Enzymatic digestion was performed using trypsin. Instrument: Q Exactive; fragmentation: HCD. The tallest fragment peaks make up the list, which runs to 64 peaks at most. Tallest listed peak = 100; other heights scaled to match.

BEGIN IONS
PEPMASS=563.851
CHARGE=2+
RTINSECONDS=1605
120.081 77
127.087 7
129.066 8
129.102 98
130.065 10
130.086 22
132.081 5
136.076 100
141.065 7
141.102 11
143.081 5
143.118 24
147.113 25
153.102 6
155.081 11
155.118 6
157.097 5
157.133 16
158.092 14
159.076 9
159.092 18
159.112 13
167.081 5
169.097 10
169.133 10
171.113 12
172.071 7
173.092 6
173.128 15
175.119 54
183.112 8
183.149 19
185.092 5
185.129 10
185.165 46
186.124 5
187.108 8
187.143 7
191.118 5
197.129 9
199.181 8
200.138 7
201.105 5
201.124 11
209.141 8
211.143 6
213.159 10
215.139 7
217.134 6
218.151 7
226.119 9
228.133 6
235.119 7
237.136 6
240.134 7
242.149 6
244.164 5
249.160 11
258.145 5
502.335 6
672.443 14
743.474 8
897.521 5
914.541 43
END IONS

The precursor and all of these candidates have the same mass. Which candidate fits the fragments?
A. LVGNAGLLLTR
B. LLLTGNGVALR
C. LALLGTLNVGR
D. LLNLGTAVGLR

Choice A, LVGNAGLLLTR. b and y ions that find a matching peak: 6 for A, 1 for B, 2 for C and 1 for D.

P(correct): 0.99
Interpreted peaks:
mz,ion
158.092,y1-NH3
175.119,y1
185.165,a2
213.159,b2
242.149,AGL internal
502.335,y4
672.443,y6
743.474,y7
897.521,y9-NH3
914.541,y9